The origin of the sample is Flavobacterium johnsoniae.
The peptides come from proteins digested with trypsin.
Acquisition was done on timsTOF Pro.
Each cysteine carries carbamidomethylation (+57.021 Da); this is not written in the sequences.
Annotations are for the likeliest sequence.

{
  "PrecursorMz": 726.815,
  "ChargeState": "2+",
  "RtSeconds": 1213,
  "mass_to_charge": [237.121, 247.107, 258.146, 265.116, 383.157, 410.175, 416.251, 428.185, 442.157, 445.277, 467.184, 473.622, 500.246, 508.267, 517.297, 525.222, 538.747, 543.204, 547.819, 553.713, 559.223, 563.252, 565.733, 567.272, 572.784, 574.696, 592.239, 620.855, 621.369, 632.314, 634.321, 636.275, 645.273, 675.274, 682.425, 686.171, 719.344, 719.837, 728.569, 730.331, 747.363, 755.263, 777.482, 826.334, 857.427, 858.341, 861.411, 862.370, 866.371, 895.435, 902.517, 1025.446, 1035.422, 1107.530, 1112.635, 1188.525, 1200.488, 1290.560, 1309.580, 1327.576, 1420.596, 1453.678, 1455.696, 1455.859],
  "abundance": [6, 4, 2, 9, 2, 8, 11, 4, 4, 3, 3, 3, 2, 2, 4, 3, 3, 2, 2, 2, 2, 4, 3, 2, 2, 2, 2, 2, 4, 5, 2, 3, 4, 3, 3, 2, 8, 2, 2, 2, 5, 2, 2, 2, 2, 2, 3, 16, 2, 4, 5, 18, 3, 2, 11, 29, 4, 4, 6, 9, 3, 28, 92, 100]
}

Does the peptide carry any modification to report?
Yes, report deamidation on N7.

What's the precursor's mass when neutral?
1451.615 Da. Working: subtract the proton mass 1.00728 from the m/z, then multiply by 2.

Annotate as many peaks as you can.
416.25 is y4, 517.30 is y5 +T, 632.31 is y6 +N[+0.9840], 747.36 is y7 +D, 862.37 is y8 +D, 1025.45 is y9 +Y, 1188.53 is y10 +Y, 645.27 is y11++ +T, 265.12 is b2 +YT, 428.19 is b3 +Y, 730.33 is y7-NH3, 636.28 is y11-H2O++, 247.11 is b2-H2O, 410.18 is b3-H2O, 237.12 is a2

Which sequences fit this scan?
YTYYDDN[+0.9840]TPATK - 0.99

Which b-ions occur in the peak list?
b2 and b3.